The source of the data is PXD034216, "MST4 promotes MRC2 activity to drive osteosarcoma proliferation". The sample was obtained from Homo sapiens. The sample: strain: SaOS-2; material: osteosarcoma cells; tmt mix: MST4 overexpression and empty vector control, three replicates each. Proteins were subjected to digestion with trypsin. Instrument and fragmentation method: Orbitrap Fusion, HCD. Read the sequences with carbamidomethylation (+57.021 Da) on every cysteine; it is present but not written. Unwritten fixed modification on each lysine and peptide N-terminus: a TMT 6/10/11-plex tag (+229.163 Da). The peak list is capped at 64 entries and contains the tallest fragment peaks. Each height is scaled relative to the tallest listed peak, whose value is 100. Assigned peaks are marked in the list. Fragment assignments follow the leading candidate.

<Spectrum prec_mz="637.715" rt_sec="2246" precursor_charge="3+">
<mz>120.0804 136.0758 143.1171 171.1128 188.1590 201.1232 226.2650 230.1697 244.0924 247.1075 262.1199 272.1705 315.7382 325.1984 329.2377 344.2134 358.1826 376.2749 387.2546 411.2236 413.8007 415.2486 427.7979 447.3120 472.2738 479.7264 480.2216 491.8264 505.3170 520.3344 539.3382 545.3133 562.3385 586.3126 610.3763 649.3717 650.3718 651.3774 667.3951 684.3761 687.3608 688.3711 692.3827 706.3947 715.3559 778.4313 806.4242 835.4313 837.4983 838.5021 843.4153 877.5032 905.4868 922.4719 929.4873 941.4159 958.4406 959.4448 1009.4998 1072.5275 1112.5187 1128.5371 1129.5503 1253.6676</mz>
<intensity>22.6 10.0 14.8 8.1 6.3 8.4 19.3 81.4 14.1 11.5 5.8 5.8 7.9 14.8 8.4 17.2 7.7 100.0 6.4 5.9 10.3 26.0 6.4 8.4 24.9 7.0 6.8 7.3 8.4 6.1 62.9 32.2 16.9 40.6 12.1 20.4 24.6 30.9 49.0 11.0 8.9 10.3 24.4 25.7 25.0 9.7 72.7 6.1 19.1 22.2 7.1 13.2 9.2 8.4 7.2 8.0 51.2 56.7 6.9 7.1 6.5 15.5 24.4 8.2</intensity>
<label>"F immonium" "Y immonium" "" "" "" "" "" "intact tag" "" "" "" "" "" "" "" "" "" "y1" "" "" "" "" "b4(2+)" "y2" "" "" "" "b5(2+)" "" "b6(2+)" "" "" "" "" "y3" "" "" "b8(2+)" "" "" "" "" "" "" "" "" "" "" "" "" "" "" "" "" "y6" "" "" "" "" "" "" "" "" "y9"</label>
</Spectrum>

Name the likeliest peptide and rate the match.
AKPVQGFDYAK (confidence 0.99)

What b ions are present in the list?
b4, b5, b6 and b8.

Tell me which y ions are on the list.
y1, y2, y3, y6 and y9.

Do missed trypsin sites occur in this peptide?
Zero missed sites.

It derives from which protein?
UPF0606 protein KIAA1549L (KIAA1549L, Q6ZVL6), residues 1224 to 1234.